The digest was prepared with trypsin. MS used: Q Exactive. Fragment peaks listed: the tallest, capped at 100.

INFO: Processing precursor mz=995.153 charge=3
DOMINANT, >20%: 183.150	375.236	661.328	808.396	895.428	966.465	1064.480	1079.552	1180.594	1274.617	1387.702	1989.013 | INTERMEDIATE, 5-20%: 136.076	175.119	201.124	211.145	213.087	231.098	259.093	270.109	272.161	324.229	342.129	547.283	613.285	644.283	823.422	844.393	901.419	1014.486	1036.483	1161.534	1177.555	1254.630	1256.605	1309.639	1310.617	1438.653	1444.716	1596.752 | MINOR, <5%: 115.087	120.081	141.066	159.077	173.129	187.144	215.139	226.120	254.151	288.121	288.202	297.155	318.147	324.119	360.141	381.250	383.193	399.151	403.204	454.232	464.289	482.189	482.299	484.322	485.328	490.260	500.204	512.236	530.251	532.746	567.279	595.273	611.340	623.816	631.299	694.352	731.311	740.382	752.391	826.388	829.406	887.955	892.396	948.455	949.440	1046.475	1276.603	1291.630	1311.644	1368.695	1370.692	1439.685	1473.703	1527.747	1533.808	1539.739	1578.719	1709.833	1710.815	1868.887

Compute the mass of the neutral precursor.
The m/z less the proton mass (1.00728), all multiplied by 3, is 2982.437 Da.

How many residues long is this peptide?
Length: 28 residues.

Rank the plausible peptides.
ATYGNHSLGYPILGTEETLASFNGDSLR
Posterior probability: 99%

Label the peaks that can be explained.
120.081 [immonium F] | 136.076 [immonium Y] | 141.066 [internal GT-H2O] | 159.077 [internal GT] | 173.129 [internal SL-CO] | 175.119 [y1] | 183.150 [internal PI-CO] | 187.144 [internal TL-CO] | 201.124 [internal SL] | 211.145 [internal PI] | 213.087 [internal TE-H2O] | 215.139 [internal TL] | 231.098 [internal TE] | 254.151 [internal LGT-H2O] | 259.093 [internal EE] | 270.109 [internal GTE-H2O] | 272.161 [internal LGT] | 288.121 [internal GTE] | 288.202 [y2] | 318.147 [b3-H2O] | 324.229 [internal PIL] | 342.129 [internal TEE-H2O] | 360.141 [internal TEE] | 375.236 [y3] | 381.250 [internal PILG] | 482.299 [internal PILGT] | 490.260 [y4] | 530.251 [y5-NH3] | 532.746 [b10 2+] | 547.283 [y5] | 611.340 [internal PILGTE] | 644.283 [b6] | 661.328 [y6] | 694.352 [b13 2+] | 731.311 [b7] | 808.396 [y7] | 826.388 [b8-H2O] | 829.406 [b16-NH3 2+] | 844.393 [b8] | 895.428 [y8] | 901.419 [b9] | 948.455 [y9-H2O] | 949.440 [y9-NH3] | 966.465 [y9] | 1036.483 [a10] | 1046.475 [b10-H2O] | 1064.480 [b10] | 1079.552 [y10] | 1161.534 [b11] | 1180.594 [y11] | 1256.605 [b12-H2O] | 1274.617 [b12] | 1291.630 [y12-H2O] | 1309.639 [y12] | 1370.692 [b13-NH3] | 1387.702 [b13] | 1444.716 [b14] | 1527.747 [b15-H2O] | 1539.739 [y14] | 1596.752 [y15] | 1709.833 [y16]

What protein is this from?
Uncharacterized zinc protease YmxG (ymxG, Q04805), residues 145 to 172.